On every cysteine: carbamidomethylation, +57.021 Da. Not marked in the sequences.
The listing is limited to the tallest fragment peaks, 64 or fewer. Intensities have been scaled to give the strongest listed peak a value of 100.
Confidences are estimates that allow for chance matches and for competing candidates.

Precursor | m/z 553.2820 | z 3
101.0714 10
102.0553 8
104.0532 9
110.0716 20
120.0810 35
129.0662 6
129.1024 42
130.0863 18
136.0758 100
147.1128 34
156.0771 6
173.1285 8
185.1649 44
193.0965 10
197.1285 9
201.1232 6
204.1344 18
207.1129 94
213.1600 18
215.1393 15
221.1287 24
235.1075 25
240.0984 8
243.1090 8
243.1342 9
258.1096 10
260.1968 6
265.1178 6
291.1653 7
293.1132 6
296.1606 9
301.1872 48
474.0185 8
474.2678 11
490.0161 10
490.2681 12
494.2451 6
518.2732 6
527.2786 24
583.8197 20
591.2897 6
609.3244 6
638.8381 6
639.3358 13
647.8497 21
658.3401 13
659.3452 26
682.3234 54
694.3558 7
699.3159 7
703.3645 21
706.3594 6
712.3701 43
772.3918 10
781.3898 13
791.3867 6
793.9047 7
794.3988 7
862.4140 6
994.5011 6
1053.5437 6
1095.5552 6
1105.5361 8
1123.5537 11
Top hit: AYEQLGYRAFGTPGK
Certainty: confident
Calculated monoisotopic mass: 1656.8260 Da | Matched intensity: 63% | Backbone bonds with an ion: 8 of 14 | Source protein: Sodium-coupled neutral amino acid transporter 3 (SLC38A3, Q99624) | Protein positions: 128-142 | Species: Homo sapiens | Measured neutral mass: 1656.824 Da
Interpreted peaks:
101.0714: imm. Q
102.0553: imm. E
120.0810: imm. F
129.1024: y1-H2O+
130.0863: y1-NH3+
136.0758: imm. Y
147.1128: y1+
204.1344: y2+
207.1129: a2+
221.1287: y5-H2O++
235.1075: b2+
240.0984: int. EQ-H2O
258.1096: int. EQ
265.1178: int. YE-CO
293.1132: int. YE
301.1872: y3+
518.2732: y10-H2O++
527.2786: y10++
583.8197: y11++
591.2897: b10-H2O++
638.8381: y12-H2O++
639.3358: y12-NH3++
647.8497: y12++
659.3452: y7-H2O+
703.3645: y13-H2O++
712.3701: y13++
793.9047: y14++
1053.5437: y10+

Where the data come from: Organism of origin: Homo sapiens. Protein digestion was performed with trypsin. Frag. method: HCD.